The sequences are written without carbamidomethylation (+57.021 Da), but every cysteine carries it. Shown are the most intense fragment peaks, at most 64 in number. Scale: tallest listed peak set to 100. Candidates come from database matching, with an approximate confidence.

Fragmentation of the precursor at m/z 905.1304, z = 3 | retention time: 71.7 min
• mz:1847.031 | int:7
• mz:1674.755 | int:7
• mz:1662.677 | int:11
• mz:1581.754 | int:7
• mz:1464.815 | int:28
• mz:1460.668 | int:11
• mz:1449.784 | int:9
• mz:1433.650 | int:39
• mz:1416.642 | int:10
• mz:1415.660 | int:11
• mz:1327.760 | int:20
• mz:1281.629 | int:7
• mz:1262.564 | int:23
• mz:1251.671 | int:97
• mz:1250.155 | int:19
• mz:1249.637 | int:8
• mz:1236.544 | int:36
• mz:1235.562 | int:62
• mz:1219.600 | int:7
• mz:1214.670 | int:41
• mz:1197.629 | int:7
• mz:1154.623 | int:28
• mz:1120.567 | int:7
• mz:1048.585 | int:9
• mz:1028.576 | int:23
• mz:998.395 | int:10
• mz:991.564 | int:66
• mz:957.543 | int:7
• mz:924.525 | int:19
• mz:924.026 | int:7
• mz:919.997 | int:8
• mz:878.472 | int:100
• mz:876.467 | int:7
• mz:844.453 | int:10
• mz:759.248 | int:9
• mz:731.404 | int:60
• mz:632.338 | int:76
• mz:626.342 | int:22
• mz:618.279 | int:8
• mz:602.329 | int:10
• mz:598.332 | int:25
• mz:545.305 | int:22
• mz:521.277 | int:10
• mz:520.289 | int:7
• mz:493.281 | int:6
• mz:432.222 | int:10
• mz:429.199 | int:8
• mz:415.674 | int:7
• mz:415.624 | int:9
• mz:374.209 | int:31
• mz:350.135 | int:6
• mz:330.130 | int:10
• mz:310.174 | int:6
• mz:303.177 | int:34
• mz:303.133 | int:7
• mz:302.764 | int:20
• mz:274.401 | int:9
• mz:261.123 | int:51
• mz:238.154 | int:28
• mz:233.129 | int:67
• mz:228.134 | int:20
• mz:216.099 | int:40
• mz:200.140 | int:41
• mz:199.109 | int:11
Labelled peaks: {"216.099": "b2", "303.133": "b3", "602.329": "y5", "844.453": "y7", "924.026": "y17(2+)", "957.543": "y8", "1028.576": "y9", "1197.629": "y11-NH3", "1214.670": "y11", "1249.637": "y23(2+)", "1327.760": "y12", "1464.815": "y13", "1847.031": "y17"}
Peptide: SQSSNDTFPTAIHISVALELNNNLK, very likely
Chemical formula: C117H189N33O41 | Mass error: -0.9 ppm | Explained intensity: 15% | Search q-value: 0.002 | Protein: fumarate hydratase (Fum1, Q8SXM1) | Position in protein: 169-193 | Taxon: Drosophila melanogaster | Precursor neutral mass: 2712.369 Da

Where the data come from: Taxonomy: Drosophila melanogaster. For digestion, trypsin was used. Setup: Q Exactive HF, HCD.